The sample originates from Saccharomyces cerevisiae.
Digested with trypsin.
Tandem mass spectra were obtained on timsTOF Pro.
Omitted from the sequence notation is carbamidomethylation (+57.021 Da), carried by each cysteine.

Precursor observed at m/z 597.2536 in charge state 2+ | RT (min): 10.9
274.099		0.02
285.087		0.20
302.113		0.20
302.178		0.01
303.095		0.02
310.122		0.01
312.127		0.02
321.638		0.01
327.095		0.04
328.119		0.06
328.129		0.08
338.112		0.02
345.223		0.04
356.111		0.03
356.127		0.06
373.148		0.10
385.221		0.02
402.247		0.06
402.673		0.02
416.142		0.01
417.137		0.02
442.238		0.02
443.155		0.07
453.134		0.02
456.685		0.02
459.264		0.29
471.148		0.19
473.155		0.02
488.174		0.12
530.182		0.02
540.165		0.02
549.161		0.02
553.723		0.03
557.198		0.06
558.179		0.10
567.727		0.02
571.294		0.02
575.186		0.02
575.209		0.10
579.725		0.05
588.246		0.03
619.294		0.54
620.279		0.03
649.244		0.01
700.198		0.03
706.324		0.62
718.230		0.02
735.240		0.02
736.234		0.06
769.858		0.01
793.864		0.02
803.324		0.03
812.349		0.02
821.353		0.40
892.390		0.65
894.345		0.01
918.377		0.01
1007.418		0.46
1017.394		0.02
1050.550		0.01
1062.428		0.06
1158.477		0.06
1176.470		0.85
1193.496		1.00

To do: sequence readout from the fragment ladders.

The precursor sits at m/z 597.2536 with charge 2+, so the neutral mass is 1192.493 Da.

The y ions, taken from the C-terminus, build up from water plus a proton (19.018):
y(n) 345.223: +326.205 = residues not identified by this step
y(n) 402.247: +57.024 = G
y(n) 459.264: +57.017 = G
y(n) 619.294: +160.030 = C(+57.02)
y(n) 706.324: +87.030 = S
y(n) 821.353: +115.029 = D
y(n) 892.390: +71.037 = A
y(n) 1007.418: +115.028 = D
Subtract the last y ion from the whole peptide (MH+): 186.08 = W

Beginning at a proton (1.007), read the b ions from the N-terminus:
b2 302.113: +301.106 = maybe D + W; order not shown
b3 373.148: +71.035 = A
b4 488.174: +115.026 = D
b5 575.209: +87.035 = S
b6 735.240: +160.031 = C(+57.02)

Reading, N- to C-terminus: WDADSCGG<gap 326.205> (unresolved stretches are given as masses).

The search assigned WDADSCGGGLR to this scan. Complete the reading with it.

326.205 Da is GLR, whose residues add up to 326.207.
Total: 1192.493 Da calculated, 1192.493 Da from the precursor.

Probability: 99%
Identified fragments: 345.223 y3 | 402.247 y4 | 459.264 y5 | 619.294 y6 | 706.324 y7 | 821.353 y8 | 892.390 y9 | 1007.418 y10 | 302.113 b2 | 373.148 b3 | 488.174 b4 | 575.209 b5 | 735.240 b6 | 385.221 y4-NH3 | 442.238 y5-NH3 | 402.673 y8-NH3++ | 557.198 b5-H2O | 588.246 precursor-H2O++ | 1193.496 precursor